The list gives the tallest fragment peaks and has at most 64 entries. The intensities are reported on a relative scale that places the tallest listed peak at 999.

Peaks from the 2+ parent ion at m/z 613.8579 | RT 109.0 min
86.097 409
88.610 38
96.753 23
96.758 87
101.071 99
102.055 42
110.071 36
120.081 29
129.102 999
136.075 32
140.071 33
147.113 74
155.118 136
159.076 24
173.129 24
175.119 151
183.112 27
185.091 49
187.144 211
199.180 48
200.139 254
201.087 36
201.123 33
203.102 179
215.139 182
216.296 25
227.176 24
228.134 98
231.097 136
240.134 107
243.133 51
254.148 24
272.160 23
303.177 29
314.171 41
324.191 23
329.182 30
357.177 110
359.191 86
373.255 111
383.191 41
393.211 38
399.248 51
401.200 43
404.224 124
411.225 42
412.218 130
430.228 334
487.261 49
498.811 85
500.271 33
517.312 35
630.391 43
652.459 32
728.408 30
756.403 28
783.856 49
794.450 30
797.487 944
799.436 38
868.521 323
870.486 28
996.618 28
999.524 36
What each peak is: 175.119 = y(1) +R; 373.255 = y(3) +VV; 797.487 = y(7); 399.248 = y(7)++; 868.521 = y(8) +A; 996.618 = y(9) +K; 498.811 = y(9)++; 231.097 = b(2) +TE; 359.191 = b(3) +K; 430.228 = b(4) +A; 412.218 = b(4)-H2O; 203.102 = a(2); 200.139 = internal KA; 314.171 = internal DVV; 329.182 = internal EKA; 86.097 = imm L/I; 102.055 = imm E
First choice: TEKAPVIDVVR - 99%
Modifications: none | Elemental formula: C54H95N15O17 | Precursor error: -1.5 ppm | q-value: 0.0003 | Observed mass: 1225.701 Da

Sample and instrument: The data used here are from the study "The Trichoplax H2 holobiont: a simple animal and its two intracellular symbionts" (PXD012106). Source species: Trichoplax sp. H2. Peptides were generated by digestion with trypsin. Fragmentation by HCD; spectra measured on Q Exactive.